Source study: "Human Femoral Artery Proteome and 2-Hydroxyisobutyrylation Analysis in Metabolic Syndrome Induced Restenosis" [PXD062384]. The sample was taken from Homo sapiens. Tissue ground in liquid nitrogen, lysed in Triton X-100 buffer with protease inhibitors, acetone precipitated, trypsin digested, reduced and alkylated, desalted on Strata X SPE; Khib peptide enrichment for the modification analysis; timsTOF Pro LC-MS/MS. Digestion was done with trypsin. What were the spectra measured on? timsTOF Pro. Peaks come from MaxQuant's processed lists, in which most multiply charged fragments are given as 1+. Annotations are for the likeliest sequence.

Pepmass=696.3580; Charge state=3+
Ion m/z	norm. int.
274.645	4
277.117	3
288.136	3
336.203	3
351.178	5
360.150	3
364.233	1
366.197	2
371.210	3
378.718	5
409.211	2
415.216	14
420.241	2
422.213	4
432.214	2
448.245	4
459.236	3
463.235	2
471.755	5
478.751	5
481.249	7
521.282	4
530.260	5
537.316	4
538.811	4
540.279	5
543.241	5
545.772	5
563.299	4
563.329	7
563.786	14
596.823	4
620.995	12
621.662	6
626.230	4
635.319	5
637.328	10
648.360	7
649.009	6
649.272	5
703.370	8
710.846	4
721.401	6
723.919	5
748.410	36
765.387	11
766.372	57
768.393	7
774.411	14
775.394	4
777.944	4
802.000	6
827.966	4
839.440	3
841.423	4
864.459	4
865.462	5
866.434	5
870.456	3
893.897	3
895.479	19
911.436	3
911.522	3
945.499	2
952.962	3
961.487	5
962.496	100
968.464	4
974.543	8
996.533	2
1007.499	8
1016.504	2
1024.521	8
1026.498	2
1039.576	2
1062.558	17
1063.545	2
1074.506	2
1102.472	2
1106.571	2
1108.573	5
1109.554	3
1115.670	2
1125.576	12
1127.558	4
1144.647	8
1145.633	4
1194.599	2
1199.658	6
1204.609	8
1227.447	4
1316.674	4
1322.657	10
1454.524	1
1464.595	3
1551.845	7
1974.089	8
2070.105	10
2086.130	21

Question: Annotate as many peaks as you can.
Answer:
mz,ion
637.328,y5
766.372,y6
962.496,y8
1063.545,y9
422.213,b4
521.282,b5
635.319,b6
748.410,b7
895.479,b8
448.245,b8²⁺
1024.521,b9
1125.576,b10
366.197,b7-NH3²⁺
1007.499,b9-NH3
1204.609,b11-H2O
996.533,a9
277.117,int(FE)
336.203,int(VHV)
351.178,int(HVN)

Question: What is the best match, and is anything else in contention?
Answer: {"NAVHVNLFETPVEAQ[Deamidated]YVR": "90%"}